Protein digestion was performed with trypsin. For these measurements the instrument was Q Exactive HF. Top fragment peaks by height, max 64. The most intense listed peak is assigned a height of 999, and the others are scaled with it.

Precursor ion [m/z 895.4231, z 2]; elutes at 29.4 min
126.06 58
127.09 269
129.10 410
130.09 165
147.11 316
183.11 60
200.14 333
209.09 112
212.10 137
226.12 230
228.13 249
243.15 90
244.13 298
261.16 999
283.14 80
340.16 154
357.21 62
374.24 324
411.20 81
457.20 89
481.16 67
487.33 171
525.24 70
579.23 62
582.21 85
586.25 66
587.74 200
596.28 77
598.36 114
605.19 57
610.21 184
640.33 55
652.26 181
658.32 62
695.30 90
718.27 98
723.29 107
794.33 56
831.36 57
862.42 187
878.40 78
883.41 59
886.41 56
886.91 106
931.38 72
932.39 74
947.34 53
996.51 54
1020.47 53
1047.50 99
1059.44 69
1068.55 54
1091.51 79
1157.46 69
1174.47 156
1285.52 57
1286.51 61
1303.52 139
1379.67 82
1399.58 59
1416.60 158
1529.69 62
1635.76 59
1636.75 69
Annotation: 129.10 y1-H2O, 130.09 y1-NH3, 147.11 y1, 200.14 a2, 228.13 b2, 243.15 y2-H2O, 244.13 y2-NH3, 261.16 y2, 357.21 y3-NH3, 374.24 y3, 457.20 b4, 487.33 y4, 579.23 b10-NH3^2, 582.21 a5, 587.74 b10^2, 598.36 y5-H2O, 610.21 b5, 652.26 b11^2, 658.32 y11-H2O^2, 723.29 b6, 794.33 b7, 886.41 precursor-H2O^2, 886.91 precursor-NH3^2, 931.38 b8, 932.39 b8 isotope, 996.51 y8, 1059.44 b9, 1157.46 b10-NH3, 1174.47 b10, 1303.52 b11, 1399.58 b12-NH3, 1416.60 b12, 1529.69 b13
Putative peptide: NLNDEIAHQDELINK with an aluminium ion in place of three protons (+23.958 Da); the site is not settled (90%)
Neutral mass: 1788.832 Da